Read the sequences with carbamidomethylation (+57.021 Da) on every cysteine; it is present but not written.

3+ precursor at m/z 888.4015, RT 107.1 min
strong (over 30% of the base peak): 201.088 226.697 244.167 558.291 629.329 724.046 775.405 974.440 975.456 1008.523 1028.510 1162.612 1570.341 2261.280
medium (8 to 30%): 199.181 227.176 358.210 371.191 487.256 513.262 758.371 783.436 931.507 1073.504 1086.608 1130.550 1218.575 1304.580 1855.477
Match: EAGIAAESLGEMAESSGVSEEAAENPK, probability 98%
Modified residues: none
Formula: C108H175N29O47S
Precursor mass error: -3.3 ppm
Share of listed intensity explained: 46%
From protein: Histone-lysine N-methyltransferase NSD2 (NSD2, O96028)
Location: 362-388
Organism: Homo sapiens
Measured neutral mass: 2662.183 Da
Assignments:
- y9, 974.440
- y6, 629.329
- b2, 201.088
- y2, 244.167
- y5, 558.291
- b11, 1028.510
- y11, 1130.550
- y3, 358.210
- y7, 758.371
- y4, 487.256
- y13, 1304.580
- y10, 1073.504
- b6, 513.262
- b4, 371.191

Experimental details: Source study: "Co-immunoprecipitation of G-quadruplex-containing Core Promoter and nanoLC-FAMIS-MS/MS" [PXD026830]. organism=Homo sapiens. Conditions of this sample: strain: HEK293T; material: nuclear extract; extract: pull-down with biotinylated G4-containing core promoter DNA; treatment: vehicle (DMSO). Digestion enzyme: trypsin. Precursors were fragmented using HCD; instrument: Orbitrap Exploris 480.